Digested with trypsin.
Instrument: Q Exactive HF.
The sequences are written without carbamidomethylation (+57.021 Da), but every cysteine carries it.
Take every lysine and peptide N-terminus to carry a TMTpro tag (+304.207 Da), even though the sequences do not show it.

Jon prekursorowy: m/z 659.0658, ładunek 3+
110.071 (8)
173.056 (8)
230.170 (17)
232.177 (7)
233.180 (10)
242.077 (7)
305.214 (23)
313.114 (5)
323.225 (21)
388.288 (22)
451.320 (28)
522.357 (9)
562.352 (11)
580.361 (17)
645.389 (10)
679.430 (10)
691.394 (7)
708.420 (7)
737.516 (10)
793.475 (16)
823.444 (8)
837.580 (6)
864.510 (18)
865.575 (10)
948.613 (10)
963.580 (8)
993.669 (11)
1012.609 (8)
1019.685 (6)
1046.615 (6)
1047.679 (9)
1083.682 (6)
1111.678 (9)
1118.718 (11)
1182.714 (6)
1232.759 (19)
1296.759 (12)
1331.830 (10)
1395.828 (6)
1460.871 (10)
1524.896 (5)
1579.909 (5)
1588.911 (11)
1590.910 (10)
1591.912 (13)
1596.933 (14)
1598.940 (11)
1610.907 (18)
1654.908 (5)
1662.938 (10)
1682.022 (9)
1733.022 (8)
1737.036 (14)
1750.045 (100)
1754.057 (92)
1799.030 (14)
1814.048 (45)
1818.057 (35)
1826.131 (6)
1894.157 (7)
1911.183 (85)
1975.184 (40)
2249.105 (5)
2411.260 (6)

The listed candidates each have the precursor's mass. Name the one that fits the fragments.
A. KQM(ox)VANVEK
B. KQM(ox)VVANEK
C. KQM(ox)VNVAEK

Answer: A

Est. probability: 99%
Fragment matches: 451.320: y1 | 580.361: y2 | 679.430: y3 | 793.475: y4 | 864.510: y5 | 963.580: y6 | 737.516: b1 | 865.575: b2 | 1012.609: b3 | 1111.678: b4 | 1182.714: b5 | 1296.759: b6 | 1395.828: b7 | 562.352: y2-H2O | 1046.615: y7-CH4SO | 948.613: b3-CH4SO | 1047.679: b4-CH4SO | 1118.718: b5-CH4SO | 1232.759: b6-CH4SO | 1331.830: b7-CH4SO | 1460.871: b8-CH4SO | 837.580: a2 | 1083.682: a4 | 1975.184: p | 305.214: cleaved tag